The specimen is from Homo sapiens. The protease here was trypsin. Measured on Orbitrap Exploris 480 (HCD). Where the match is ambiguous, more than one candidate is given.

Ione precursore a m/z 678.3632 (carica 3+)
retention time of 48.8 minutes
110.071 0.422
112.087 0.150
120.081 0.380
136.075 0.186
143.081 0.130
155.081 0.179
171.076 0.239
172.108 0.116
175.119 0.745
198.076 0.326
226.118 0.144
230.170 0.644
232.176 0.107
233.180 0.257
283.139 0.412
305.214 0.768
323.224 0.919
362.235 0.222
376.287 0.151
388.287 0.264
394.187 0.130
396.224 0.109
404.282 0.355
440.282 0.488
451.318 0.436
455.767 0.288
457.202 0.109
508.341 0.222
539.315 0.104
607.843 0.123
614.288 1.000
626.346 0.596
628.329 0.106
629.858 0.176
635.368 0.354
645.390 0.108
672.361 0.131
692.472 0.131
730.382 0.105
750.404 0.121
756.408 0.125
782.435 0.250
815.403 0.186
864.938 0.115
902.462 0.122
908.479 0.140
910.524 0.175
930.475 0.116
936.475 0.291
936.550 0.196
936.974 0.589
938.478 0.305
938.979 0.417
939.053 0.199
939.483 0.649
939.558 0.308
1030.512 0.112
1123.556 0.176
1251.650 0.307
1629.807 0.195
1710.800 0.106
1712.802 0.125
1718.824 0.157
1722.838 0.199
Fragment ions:
ion	m/z
y1 +R	175.12
y5	910.52
y5^2	455.77
y8 +PED	1251.65
y12	1629.81
y12^2	815.40
b1 +(+304.21)-V	404.28
b4 +SGS	635.37
b5 +F	782.44
b8 +PED	1123.56
a1	376.29
parent-18^3	672.36
imm(R-17)	112.09
imm(F)	120.08
whole tag	305.21
Candidate sequences:
* (+304.21)-VSGSFPEDSSK(+304.21)ER [probable, 90%]
Formula: C75[13C]14H143N19[15N]4O30; Calculated mass: 2032.0722 Da; Mass error: -2.2 ppm; Intensity explained: 26%; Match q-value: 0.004; Protein's organism: Homo sapiens; Observed mass: 2032.068 Da; Order not shown by the fragments: S2-S4, P6-D8, S9-E12